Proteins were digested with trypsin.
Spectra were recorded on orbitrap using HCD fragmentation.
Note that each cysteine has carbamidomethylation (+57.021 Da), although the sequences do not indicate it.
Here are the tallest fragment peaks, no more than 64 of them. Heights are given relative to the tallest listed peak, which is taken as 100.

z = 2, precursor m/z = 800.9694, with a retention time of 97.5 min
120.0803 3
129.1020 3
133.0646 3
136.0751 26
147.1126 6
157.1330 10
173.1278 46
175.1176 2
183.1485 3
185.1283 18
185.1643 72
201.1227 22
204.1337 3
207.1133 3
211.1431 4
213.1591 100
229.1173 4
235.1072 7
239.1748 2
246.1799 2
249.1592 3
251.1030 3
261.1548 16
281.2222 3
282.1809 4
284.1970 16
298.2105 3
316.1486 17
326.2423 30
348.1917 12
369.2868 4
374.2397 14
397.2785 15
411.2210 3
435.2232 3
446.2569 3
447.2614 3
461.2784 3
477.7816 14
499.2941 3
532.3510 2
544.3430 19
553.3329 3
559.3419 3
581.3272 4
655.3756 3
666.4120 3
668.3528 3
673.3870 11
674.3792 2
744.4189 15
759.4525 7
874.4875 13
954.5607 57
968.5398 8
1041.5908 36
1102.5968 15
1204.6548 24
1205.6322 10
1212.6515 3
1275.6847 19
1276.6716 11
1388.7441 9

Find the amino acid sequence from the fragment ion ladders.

The precursor has m/z 800.9694 and charge 2+, which gives a neutral mass of 1599.924 Da.

y ions, from the C-terminus, starting at water plus a proton (19.018):
y1 147.1126: +128.0948 = K
y2 204.1337: +57.0211 = G
y3 261.1548: +57.0211 = G
y4 374.2397: +113.0849 = L/I
y6 544.3430: +170.1033 = possibly A + V, or G + L/I
y7 673.3870: +129.0440 = a mass that would fit E
y(n) 954.5607: +281.1737 = a gap, left open
y(n) 1041.5908: +87.0301 = S
y(n) 1204.6548: +163.0640 = Y
y(n) 1275.6847: +71.0299 = A
Whole peptide (MH+) minus the last y ion: 325.25 = a gap, left open

The b ladder begins at 1.007 (a proton) and is read from the N-terminus:
b2 213.1591: +212.1518 = possibly L/I + V
b3 326.2423: +113.0832 = L/I
b4 397.2785: +71.0362 = A
b(n) 744.4189: +347.1404 = a gap, left open

Joining the ladders at b 744.4189 and y 954.5607: 97.04 = P
Joining the ladders at b 744.4189 and y 673.3870: 184.13 = possibly A + L/I

The steps fix [212.1518]LAYSP[184.13][129.0440][170.1033]LGGK, where a mass stands for residues that they leave open. Read L as L or I.

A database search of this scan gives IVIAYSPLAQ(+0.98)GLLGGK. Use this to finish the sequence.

- IV: calculated 212.152, observed 212.1518
- LA: calculated 184.121, observed 184.13
- Q(+0.98): calculated 129.043, observed 129.0440
- GL: calculated 170.106, observed 170.1033
The whole peptide comes to 1599.924 Da, against 1599.924 measured.

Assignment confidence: 0.99
Identified fragments: 129.1020 [y_1-H2O]; 136.0751 [immonium Y]; 147.1126 [y_1]; 157.1330 [int(IA-CO)]; 183.1485 [int(PL-CO)]; 185.1283 [int(IA)]; 185.1643 [a_2]; 204.1337 [y_2]; 207.1133 [int(AY-CO)]; 211.1431 [int(PL)]; 213.1591 [b_2]; 235.1072 [int(AY)]; 251.1030 [int(YS)]; 261.1548 [y_3]; 282.1809 [int(PLA)]; 284.1970 [int(VIA)]; 326.2423 [b_3]; 348.1917 [int(IAY)]; 369.2868 [a_4]; 374.2397 [y_4]; 397.2785 [b_4]; 411.2210 [int(PLAQ(+0.98))]; 435.2232 [int(IAYS)]; 447.2614 [int(VIAY)]; 477.7816 [y_10²⁺]; 544.3430 [y_6]; 581.3272 [int(PLAQ(+0.98)GL)]; 673.3870 [y_7]; 744.4189 [b_7]; 954.5607 [y_10]; 1041.5908 [y_11]; 1204.6548 [y_12]; 1275.6847 [y_13]